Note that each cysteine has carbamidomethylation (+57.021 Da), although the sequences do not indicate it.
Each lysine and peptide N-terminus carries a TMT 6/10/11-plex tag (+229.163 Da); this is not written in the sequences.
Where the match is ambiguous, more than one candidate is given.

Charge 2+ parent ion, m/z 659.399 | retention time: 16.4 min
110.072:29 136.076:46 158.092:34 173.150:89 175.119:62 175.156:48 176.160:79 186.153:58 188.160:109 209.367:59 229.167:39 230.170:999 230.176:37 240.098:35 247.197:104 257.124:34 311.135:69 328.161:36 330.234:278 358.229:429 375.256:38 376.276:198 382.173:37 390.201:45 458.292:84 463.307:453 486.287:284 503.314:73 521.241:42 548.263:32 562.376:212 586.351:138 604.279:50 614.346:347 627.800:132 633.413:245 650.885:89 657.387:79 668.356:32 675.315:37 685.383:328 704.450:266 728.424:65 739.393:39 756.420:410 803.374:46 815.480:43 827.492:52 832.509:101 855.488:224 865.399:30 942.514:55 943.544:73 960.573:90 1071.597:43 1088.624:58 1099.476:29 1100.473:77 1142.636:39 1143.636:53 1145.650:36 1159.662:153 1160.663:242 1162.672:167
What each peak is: y1 +K at 376.276 | y2 +S at 463.307 | y3 +V at 562.376 | y4 +A at 633.413 | y5 +A at 704.450 | y6 +Q at 832.509 | y7 +Q at 960.573 | b1 +Q at 358.229 | b2 +Q at 486.287 | b3 +Q at 614.346 | b4 +A at 685.383 | b5 +A at 756.420 | b6 +V at 855.488 | b7 +S at 942.514 | y6-17 at 815.480 | y7-17 at 943.544 | b4-17 at 668.356 | b5-17 at 739.393 | a1 at 330.234 | a2 at 458.292 | a3 at 586.351 | a4 at 657.387 | a5 at 728.424 | a6 at 827.492 | precursor-17^2+ at 650.885 | internal QQ at 257.124 | internal QQA at 328.161 | whole tag at 230.170
Call: QQQAAVSK [99%]
Mods: only the fixed ones
Calculated mass: 1316.7818 Da
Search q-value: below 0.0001
Taxon: Homo sapiens

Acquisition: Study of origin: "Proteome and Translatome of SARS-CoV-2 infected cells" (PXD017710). This sample is of Homo sapiens origin. Experimental condition: run type: fraction series; material: cells; fraction: 4. Digestion enzyme: trypsin. Spectra from Q Exactive HF, fragmentation method HCD.